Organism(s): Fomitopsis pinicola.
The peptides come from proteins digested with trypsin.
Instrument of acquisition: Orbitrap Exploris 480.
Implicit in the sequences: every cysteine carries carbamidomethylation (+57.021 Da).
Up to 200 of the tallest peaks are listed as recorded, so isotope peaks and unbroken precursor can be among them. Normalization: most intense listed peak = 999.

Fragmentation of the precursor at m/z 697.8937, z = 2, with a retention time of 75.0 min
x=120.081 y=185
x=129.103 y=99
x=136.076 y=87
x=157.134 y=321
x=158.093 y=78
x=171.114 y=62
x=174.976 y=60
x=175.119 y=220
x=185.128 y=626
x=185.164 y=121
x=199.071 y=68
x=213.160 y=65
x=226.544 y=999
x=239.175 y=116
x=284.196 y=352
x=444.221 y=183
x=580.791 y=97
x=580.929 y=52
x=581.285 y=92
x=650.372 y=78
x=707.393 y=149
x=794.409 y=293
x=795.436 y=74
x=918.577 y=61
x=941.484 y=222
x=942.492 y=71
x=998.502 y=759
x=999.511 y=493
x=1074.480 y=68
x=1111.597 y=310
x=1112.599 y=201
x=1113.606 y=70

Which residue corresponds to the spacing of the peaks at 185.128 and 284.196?
That is a gap of 99.068, so it matches valine (V) (residue mass 99.068).

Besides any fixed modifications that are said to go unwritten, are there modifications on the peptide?
No, there is none to report.

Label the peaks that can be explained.
175.119 (y1 +R); 650.372 (y6); 707.393 (y7 +G); 794.409 (y8 +S); 941.484 (y9 +F); 998.502 (y10 +G); 1111.597 (y11 +I); 185.128 (b2 +LA); 284.196 (b3 +V); 158.093 (y1-NH3); 157.134 (a2); 171.114 (internal AV); 185.164 (internal VI-CO); 213.160 (internal VI); 120.081 (F immonium); 136.076 (Y immonium); 942.492 (y9 isotope); 999.511 (y10 isotope); 1112.599 (y11 isotope); 1113.606 (y11 2nd isotope)

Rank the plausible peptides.
LAVIGFSGGAYLAR [very high, 99%]

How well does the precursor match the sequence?
Theoretical m/z = 697.8932, thus error = +0.8 ppm.

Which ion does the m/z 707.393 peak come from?
At m/z 707.393: y7, corresponding to the last 7 residues (GGAYLAR), charge 1+.

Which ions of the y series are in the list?
y1, y6, y7, y8, y9, y10 and y11.

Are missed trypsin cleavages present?
No missed cleavages.